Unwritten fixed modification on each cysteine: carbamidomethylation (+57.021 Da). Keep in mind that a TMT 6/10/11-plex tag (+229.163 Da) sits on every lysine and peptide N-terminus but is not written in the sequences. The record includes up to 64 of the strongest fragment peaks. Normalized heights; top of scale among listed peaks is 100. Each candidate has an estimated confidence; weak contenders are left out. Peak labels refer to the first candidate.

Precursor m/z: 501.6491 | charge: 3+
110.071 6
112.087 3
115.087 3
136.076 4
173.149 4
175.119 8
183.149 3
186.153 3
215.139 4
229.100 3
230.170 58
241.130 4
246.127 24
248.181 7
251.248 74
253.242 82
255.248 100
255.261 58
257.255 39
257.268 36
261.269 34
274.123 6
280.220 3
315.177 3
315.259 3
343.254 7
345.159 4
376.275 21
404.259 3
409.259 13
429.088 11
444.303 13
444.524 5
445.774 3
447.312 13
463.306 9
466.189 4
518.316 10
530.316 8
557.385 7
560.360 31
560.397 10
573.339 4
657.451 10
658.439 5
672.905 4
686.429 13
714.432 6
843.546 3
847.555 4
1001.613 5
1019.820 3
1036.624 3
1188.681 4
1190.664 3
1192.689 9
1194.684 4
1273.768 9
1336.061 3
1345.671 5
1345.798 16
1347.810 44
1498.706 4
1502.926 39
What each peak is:
112.087: imm(R-NH3)
230.170: cleaved tag
315.259: a1
343.254: b1
376.275: y1
409.259: y5^2
444.303: b2
463.306: y2
530.316: y7^2
557.385: b3
560.360: y3
686.429: b4
1502.926: prec
Likeliest peptide: LTLETRPSK
Conf.: 0.90
Molecular formula: C61[13C]8H121N15[15N]2O19
Precursor error: +1.4 ppm
Bonds covered: 7 of 8
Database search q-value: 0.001
Protein match: Insulin-degrading enzyme (A0A3Q2FJJ0)
Residues: 183-191
Species: Cyprinodon variegatus
Precursor neutral mass: 1501.925 Da

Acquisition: Source species: Cyprinodon variegatus. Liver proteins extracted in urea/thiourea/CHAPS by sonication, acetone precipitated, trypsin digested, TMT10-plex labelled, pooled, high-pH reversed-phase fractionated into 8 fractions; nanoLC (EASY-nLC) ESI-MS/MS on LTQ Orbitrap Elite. Sample conditions: run type: fraction series; material: liver; sex: male; TMT mix: 5 ethinyl estradiol 100 ng/L pools and 5 solvent control (DMSO) pools; time: 7 days exposure. Protein cleavage by trypsin. Instrument | LTQ Orbitrap Elite.